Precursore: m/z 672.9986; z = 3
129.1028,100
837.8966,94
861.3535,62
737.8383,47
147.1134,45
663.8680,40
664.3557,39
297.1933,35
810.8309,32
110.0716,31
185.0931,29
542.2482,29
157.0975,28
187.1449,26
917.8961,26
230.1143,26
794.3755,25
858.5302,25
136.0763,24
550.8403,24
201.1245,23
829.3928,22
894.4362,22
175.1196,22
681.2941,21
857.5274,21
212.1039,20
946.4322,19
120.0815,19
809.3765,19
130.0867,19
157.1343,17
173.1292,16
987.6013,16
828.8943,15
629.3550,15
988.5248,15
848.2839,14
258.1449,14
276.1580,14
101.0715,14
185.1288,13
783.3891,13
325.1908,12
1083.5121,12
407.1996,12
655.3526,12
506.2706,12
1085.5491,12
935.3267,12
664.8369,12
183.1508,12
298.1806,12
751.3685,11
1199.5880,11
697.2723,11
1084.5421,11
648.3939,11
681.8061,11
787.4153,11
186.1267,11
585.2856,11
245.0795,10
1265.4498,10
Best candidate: AGTISIIYDHHSTDVMEK (99%)
Calculated mass: 2015.9622 Da
Bond coverage: 12 of 17
Taxon: Methanococcus maripaludis
Measured neutral mass: 2015.974 Da
Annotation: y1-H2O at 129.1028 | y14++ at 837.8966 | y12++ at 737.8383 | y1 at 147.1134 | imm. H at 110.0716 | y9++ at 542.2482 | b3 at 230.1143 | y13++ at 794.3755 | imm. Y at 136.0763 | y14-NH3++ at 829.3928 | y15++ at 894.4362 | y11++ at 681.2941 | b3-H2O at 212.1039 | y8 at 946.4322 | y7 at 809.3765 | y1-NH3 at 130.0867 | y14-H2O++ at 828.8943 | y2-H2O at 258.1449 | y2 at 276.1580 | a2 at 101.0715 | b4-H2O at 325.1908 | y3 at 407.1996 | y4 at 506.2706

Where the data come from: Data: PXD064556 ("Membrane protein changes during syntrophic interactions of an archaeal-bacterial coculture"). The study covers Nitratidesulfovibrio vulgaris str. Hildenborough and Methanococcus maripaludis S2. Experimental condition: material: whole cells; medium: CCMA medium, anaerobic, 37 °C; time: stationary phase. For digestion, trypsin was used. Mass spectrometer Orbitrap Exploris 480, fragmentation HCD.